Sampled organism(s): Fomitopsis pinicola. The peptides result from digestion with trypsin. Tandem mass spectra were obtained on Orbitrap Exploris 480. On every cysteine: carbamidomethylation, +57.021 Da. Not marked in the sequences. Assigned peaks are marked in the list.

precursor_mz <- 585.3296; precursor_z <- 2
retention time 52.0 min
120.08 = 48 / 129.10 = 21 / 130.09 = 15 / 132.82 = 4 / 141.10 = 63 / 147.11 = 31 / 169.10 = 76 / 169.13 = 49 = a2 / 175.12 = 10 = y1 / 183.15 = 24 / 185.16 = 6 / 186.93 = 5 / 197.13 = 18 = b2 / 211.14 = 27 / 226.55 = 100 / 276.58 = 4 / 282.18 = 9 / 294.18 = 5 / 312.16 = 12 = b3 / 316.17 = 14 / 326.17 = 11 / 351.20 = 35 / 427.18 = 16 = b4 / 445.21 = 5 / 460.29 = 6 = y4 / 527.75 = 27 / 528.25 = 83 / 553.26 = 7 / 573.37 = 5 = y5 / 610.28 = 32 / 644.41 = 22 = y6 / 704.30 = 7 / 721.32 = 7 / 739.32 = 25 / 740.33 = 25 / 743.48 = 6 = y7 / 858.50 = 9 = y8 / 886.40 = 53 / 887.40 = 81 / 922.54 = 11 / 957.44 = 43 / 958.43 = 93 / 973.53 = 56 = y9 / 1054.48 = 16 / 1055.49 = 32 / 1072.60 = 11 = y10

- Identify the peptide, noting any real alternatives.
  1. PVDDVAIATIR - confident

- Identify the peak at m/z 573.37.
  Identity of m/z 573.37: y5 - the last 5 residues (IATIR), charge 1+.

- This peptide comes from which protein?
  Transketolase (FOMPIDRAFT_1056926, S8EL82, Fomitopsis schrenkii), residues 8 to 18.

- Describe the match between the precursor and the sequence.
  We calculate m/z 585.3299, so the error is -0.5 ppm.

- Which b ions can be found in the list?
  b2, b3 and b4.